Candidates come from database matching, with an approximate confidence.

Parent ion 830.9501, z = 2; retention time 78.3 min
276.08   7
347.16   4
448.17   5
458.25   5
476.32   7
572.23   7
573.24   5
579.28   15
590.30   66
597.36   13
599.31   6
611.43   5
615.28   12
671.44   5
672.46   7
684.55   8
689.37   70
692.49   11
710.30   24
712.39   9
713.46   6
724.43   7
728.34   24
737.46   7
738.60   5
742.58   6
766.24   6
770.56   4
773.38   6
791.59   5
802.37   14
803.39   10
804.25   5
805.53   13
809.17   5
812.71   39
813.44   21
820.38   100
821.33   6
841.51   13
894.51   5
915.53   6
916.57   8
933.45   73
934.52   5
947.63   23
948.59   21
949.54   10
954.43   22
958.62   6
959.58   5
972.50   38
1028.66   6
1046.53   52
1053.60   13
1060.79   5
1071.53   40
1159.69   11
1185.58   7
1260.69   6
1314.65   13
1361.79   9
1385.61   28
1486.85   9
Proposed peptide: EAVTTLLLMVNEATR (0.99)
Mods: none | Cleavages seen: 12 of 14 | Neutral mass: 1659.886 Da | Residues the ladder does not order: E1-V3
Annotation:
276.08   7 = y2
347.16   4 = y3
448.17   5 = unassigned
458.25   5 = unassigned
476.32   7 = y4
572.23   7 = y5-H2O
573.24   5 = unassigned
579.28   15 = unassigned
590.30   66 = y5
597.36   13 = b6-H2O
599.31   6 = unassigned
611.43   5 = unassigned
615.28   12 = b6
671.44   5 = y6-H2O
672.46   7 = unassigned
684.55   8 = unassigned
689.37   70 = y6
692.49   11 = unassigned
710.30   24 = b7-H2O
712.39   9 = unassigned
713.46   6 = unassigned
724.43   7 = unassigned
728.34   24 = b7
737.46   7 = unassigned
738.60   5 = unassigned
742.58   6 = unassigned
766.24   6 = unassigned
770.56   4 = unassigned
773.38   6 = unassigned
791.59   5 = unassigned
802.37   14 = y7-H2O
803.39   10 = unassigned
804.25   5 = unassigned
805.53   13 = unassigned
809.17   5 = unassigned
812.71   39 = unassigned
813.44   21 = a8
820.38   100 = y7
821.33   6 = y7 isotope
841.51   13 = b8
894.51   5 = unassigned
915.53   6 = y8-H2O
916.57   8 = y8-NH3
933.45   73 = y8
934.52   5 = y8 isotope
947.63   23 = unassigned
948.59   21 = unassigned
949.54   10 = unassigned
954.43   22 = b9-H2O
958.62   6 = unassigned
959.58   5 = unassigned
972.50   38 = b9
1028.66   6 = y9-H2O
1046.53   52 = y9
1053.60   13 = b10-H2O
1060.79   5 = unassigned
1071.53   40 = b10
1159.69   11 = y10
1185.58   7 = b11
1260.69   6 = y11
1314.65   13 = b12
1361.79   9 = y12
1385.61   28 = b13
1486.85   9 = b14

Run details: Digestion: trypsin. Mass spectrometer: LTQ Orbitrap Velos. Fragmentation method: CID. Fragment masses are of low resolution, good to about 0.5 m/z.